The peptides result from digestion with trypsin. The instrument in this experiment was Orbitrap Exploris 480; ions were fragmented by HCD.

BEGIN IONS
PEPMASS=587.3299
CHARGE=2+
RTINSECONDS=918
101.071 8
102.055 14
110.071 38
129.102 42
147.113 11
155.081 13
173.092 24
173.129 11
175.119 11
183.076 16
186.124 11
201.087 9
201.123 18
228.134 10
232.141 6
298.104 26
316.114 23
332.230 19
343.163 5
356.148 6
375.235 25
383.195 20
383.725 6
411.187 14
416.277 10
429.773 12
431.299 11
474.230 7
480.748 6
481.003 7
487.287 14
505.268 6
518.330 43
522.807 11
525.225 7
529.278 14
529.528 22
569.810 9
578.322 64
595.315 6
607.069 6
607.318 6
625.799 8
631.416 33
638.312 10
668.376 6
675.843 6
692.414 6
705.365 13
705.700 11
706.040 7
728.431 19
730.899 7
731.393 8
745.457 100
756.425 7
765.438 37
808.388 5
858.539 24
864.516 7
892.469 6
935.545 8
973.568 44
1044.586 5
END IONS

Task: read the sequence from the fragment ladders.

The precursor is at m/z 587.3299, its charge is 2+, and its neutral mass is 1172.645 Da.

y ions: C-terminus first, starting mass water plus a proton (19.018):
y1 147.113: +128.095 = K
y3 332.230: +185.117 = a mass that would fit G + K
y4 431.299: +99.069 = V
y5 518.330: +87.031 = S
y6 631.416: +113.086 = L/I
y7 745.457: +114.041 = N
y8 858.539: +113.082 = L/I
y9 973.568: +115.029 = D
From: last y ion; to: whole peptide (MH+); difference: 200.08 = a mass that would fit A + E

b ladder from the N-terminus, baseline proton = 1.007:
b2 201.087: +200.080 = a mass that would fit A + E, or C + P
b3 316.114: +115.027 = D

What the steps support is [200.080]DLNLSV[185.117]K; they leave the rest open. Leu and Ile weigh the same, so both are written L.

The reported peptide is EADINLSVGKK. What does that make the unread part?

200.080: EA, 200.080 by calculation
185.117: GK, 185.116 by calculation
Calculated mass 1172.640 Da; observed 1172.645 Da.

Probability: 0.99
What each peak is: 102.055: a(1); 129.102: y(1)-H2O; 147.113: y(1); 173.092: a(2); 173.129: int. LS-CO; 183.076: b(2)-H2O; 186.124: int. GK; 201.087: b(2); 201.123: int. LS; 228.134: int. IN; 298.104: b(3)-H2O; 316.114: b(3); 332.230: y(3); 343.163: int. DIN; 411.187: b(4)-H2O; 429.773: y(8)^2+; 431.299: y(4); 487.287: y(9)^2+; 505.268: b(10)-H2O^2+; 518.330: y(5); 522.807: y(10)^2+; 525.225: b(5)-H2O; 578.322: precursor-H2O^2+; 631.416: y(6); 638.312: b(6)-H2O; 728.431: y(7)-NH3; 745.457: y(7); 858.539: y(8); 973.568: y(9)